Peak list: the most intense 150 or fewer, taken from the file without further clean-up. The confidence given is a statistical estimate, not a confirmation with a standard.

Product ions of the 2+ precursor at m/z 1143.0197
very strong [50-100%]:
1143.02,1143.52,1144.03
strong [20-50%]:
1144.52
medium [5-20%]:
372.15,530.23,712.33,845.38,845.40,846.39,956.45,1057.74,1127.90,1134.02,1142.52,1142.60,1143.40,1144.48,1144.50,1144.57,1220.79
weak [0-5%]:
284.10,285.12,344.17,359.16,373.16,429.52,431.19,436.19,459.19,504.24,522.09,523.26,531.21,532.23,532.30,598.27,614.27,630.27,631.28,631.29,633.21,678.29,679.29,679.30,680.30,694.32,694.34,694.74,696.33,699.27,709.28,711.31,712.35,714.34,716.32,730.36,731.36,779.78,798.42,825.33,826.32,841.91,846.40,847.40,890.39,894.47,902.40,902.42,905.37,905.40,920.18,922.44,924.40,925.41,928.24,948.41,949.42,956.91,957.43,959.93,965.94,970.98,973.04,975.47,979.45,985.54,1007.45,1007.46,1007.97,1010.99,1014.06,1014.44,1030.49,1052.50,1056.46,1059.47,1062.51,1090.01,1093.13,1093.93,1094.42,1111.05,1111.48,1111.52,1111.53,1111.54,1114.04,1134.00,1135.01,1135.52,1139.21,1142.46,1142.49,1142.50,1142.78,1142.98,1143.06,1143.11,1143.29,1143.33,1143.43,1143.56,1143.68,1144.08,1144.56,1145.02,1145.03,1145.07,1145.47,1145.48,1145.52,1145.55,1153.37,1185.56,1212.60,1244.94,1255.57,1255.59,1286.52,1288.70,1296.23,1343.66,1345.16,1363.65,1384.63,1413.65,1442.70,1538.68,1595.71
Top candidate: GTNVSATVDGQLSMVM(ox)GEDMVK [more likely than not]; else GTNVSATVDGQLSMVMGEDM(ox)VK [less likely]
The fragments leave the site open.
Matched peaks under the best match:
1134.02  prec-H2O^2
372.15  b4
530.23  b6
845.38  b9
712.33  b8-H2O
678.29  y6
924.40  y8
1255.57  y11
902.40  b10
730.36  b8
459.19  b5
1212.60  b13-H2O
925.41  y8 13C
614.27  b7-NH3
825.33  y7
344.17  a4
359.16  y3-H2O
679.29  y6 13C
1442.70  b15-H2O
631.29  b7
1538.68  y14-NH3
1343.66  b14-H2O
1030.49  b11

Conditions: The biological source of the sample is Euglena gracilis. Recorded for this sample: strain: NIES-48; material: cells; treatment: aerobic; medium: nitrogen-free modified Cramer-Myers medium pH 3.5; extract: K-epsilon-GG ubiquitin remnant peptide enrichment; method: timsTOF HT, 60 min gradient, DDA. The proteins were cleaved with trypsin. The fragment scans are low resolution (about ±0.5 m/z).